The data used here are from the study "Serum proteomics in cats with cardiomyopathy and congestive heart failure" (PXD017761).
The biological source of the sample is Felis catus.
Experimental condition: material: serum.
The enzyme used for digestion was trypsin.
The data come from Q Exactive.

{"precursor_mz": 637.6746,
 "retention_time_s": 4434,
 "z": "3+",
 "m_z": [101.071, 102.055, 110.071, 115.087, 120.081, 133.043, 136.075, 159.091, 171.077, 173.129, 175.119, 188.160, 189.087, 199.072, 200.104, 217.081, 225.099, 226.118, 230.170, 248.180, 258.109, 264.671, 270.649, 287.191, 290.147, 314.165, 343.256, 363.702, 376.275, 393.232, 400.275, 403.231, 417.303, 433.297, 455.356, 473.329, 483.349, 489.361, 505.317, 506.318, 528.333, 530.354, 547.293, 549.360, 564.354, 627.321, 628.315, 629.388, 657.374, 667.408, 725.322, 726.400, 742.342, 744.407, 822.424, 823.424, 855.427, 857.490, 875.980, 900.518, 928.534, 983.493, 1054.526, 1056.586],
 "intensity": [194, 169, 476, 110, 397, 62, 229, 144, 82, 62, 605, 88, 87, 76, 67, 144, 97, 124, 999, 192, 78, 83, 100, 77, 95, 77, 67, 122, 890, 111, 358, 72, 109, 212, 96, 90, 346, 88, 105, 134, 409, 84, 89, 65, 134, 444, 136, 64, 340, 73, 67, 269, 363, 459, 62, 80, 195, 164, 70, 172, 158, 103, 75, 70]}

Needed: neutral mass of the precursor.
1910.002 Da, the result of (m/z minus 1.00728) times 3.

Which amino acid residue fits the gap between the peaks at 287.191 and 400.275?
Between the peaks lies a gap of 113.084, matching leucine or isoleucine (L/I), for which the residue mass is 113.084.

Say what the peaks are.
175.119 y1; 290.147 y2; 403.231 y3; 270.649 y4^2; 627.321 y5; 314.165 y5^2; 742.342 y6; 855.427 y7; 983.493 y8; 1054.526 y9; 287.191 b1; 400.275 b2; 528.333 b3; 657.374 b4; 744.407 b5; 857.490 b6; 928.534 b7; 1056.586 b8; 725.322 y6-17; 726.400 b5-18; 189.087 internal ES-28; 199.072 internal ES-18; 200.104 internal AQ; 217.081 internal ES; 225.099 internal SH; 258.109 internal QE; 101.071 Imm-Q; 102.055 Imm-E; 110.071 Imm-H; 230.170 cleaved tag

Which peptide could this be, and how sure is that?
(tmt)-GLQESLAQLN(deam)SHLDR (99%)

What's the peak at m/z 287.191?
m/z 287.191 corresponds to b1, i.e. the first residue (G), charge 1+.